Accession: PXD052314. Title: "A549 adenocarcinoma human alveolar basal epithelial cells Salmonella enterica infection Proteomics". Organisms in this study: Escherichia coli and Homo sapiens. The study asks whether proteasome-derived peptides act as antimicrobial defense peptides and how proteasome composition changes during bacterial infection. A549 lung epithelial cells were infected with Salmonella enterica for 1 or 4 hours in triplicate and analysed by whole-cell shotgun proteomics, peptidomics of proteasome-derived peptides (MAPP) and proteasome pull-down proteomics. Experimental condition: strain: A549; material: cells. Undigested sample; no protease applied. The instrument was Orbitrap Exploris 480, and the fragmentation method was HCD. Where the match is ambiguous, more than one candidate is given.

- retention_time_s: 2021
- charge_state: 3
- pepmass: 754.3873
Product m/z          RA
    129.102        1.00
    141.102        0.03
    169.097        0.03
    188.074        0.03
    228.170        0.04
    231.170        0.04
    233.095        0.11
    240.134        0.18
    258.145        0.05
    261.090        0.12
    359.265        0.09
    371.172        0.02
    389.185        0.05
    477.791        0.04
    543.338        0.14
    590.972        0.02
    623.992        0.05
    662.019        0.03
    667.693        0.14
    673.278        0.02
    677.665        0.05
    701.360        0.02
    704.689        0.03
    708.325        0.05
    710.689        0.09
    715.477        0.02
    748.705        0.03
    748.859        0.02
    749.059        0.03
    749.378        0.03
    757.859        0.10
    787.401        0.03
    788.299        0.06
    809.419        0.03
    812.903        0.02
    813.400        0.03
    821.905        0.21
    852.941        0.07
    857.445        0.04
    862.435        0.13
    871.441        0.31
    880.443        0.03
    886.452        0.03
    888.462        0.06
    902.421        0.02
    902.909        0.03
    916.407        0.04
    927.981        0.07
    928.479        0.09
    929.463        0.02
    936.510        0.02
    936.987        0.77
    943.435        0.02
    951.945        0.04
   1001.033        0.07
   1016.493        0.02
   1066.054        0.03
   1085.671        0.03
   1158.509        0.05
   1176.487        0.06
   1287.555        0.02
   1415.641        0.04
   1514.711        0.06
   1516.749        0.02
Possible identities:
  MEKPASTNSDDVRDEKVKVL, 0.99
Monoisotopic mass: 2260.1369 Da; Explained intensity: 40%; Cleavages seen: 10 of 19; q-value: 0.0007; Protein match: Glucose-6-phosphate 1-dehydrogenase (G6PD, P11413); Protein's organism: Homo sapiens; Observed mass: 2260.140 Da; Stretches of unproven order: M1-E2, T7-D11, V12-D14, E15-K16, V19-L20
Assignments: 231.17: y2, 233.10: a2, 261.09: b2, 359.27: y3, 371.17: b3-H2O, 389.19: b3, 543.34: y9²⁺, 667.69: y18³⁺, 715.48: y6, 748.71: prec-NH3³⁺, 809.42: y14²⁺, 852.94: y15²⁺, 888.46: y16²⁺, 902.42: b16²⁺, 927.98: y17-H2O²⁺, 928.48: y17-NH3²⁺, 936.99: y17²⁺, 943.44: b17-NH3²⁺, 951.95: b17²⁺, 1001.03: y18²⁺, 1085.67: y9, 1176.49: b11